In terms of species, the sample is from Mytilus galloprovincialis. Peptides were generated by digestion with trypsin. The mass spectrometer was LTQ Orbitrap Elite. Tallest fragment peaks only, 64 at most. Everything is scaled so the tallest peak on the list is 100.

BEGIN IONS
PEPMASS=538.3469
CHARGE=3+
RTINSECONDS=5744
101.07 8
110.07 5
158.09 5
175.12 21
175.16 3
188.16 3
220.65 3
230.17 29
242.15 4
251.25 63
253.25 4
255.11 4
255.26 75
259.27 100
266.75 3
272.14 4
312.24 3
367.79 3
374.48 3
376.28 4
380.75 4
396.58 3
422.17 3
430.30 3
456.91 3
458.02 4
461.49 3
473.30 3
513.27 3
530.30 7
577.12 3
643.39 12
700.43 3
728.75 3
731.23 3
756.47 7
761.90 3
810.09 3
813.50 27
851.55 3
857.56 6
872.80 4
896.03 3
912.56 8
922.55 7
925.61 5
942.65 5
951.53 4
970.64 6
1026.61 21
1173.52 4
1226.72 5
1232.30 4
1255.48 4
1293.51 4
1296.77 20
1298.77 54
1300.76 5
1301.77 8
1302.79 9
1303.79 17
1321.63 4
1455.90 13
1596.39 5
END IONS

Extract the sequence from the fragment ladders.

The uncharged mass of the precursor at m/z 538.3469 (3+) is 1612.019 Da.

y-ion ladder, read starting at the C-terminus, from H2O plus a proton (19.018):
y1 175.12: +156.10 = R
y? 530.30: +355.18 = a stretch of undetermined residues
y? 643.39: +113.09 = L/I
y? 756.47: +113.08 = L/I
y? 813.50: +57.03 = G
y? 912.56: +99.06 = V
y? 1026.61: +114.05 = N
Last y -> MH+ (whole peptide): 586.42 = K(+229.16) with the terminal +229.16

b-ion ladder, read starting at the N-terminus, from a single proton (1.007):
b? 857.56: +856.55 = a stretch of undetermined residues
b? 970.64: +113.08 = L/I

Result: [TMT6plex]-K[TMT6plex]NVGLL<355.18>R, incomplete where a mass is shown. Read L as L or I.

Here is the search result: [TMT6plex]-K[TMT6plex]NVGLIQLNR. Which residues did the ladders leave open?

The gap of 355.18 is QLN, calculated 355.186.
Its calculated mass is 1612.019 Da, and the precursor gives 1612.019.

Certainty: almost certain
Fragment matches: 101.07 Q immonium, 158.09 y1-NH3, 175.12 y1, 230.17 tag ion, 272.14 y2-NH3, 513.27 y4-NH3, 530.30 y4, 643.39 y5, 756.47 y6, 813.50 y7, 857.56 b4, 912.56 y8, 942.65 a5, 970.64 b5, 1026.61 y9